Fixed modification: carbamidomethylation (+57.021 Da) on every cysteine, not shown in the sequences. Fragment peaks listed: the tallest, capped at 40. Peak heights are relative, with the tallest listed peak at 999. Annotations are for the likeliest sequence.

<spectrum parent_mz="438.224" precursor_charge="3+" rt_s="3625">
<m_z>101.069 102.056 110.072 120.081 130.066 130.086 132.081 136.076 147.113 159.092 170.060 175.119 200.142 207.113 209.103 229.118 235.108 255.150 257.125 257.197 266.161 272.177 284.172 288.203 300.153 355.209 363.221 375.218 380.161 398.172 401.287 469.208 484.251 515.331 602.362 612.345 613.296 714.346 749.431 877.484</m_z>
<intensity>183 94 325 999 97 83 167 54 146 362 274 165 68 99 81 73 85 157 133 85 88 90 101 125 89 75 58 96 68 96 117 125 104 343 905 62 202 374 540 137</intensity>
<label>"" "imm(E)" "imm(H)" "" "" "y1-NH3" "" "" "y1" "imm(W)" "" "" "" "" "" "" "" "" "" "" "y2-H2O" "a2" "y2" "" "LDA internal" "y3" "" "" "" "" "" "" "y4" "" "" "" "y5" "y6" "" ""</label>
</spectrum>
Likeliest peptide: WLDALTEEAHK (prob. 99%)
Molecular formula: C59H89N15O19
Explained intensity: 28%
Backbone bonds with an ion: 6 of 10
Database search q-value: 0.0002
Species: Drosophila melanogaster

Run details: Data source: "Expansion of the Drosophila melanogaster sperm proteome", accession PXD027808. The sample was sourced from Drosophila melanogaster. Experimental condition: strain: w1118; material: sperm from seminal vesicles; time: 7 days old; medium: cornmeal medium. The peptides result from digestion with trypsin. Acquisition was done on Q Exactive.